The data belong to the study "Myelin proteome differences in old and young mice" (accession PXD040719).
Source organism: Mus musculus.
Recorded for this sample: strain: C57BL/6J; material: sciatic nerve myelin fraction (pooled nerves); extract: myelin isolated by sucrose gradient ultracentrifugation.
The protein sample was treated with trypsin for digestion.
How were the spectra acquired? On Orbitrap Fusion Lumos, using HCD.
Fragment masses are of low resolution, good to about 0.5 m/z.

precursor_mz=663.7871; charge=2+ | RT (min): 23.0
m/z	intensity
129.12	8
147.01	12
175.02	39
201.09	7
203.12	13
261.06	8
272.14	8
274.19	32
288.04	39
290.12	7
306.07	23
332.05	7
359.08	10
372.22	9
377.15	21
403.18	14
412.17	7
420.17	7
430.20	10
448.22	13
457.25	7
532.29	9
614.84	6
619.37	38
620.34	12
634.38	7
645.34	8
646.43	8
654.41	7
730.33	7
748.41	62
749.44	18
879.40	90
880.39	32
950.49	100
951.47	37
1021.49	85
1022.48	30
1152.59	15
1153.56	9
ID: SSMAAMESEEVR
Estimated confidence: secure, 99%
Other candidates: none found
Theoretical neutral mass: 1325.5592 Da | Precursor mass error: +0.4 ppm | Intensity explained: 85% | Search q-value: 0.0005 | Neutral mass: 1325.560 Da | Stretches of unproven order: V11-R12
What each peak is: {"a2": 147.01, "b2 or y1": 175.02, "y2": 274.19, "b3-18": 288.04, "b3": 306.07, "b4-18": 359.08, "b4": 377.15, "y3": 403.18, "a5": 420.17, "b5-18": 430.20, "b5": 448.22, "y4": 532.29, "y5": 619.37, "y6-18": 730.33, "y6": 748.41, "y6 M+1": 749.44, "y7": 879.40, "y7 M+1": 880.39, "y8": 950.49, "y8 M+1": 951.47, "y9": 1021.49, "y9 M+1": 1022.48, "y10": 1152.59, "y10 M+1": 1153.56}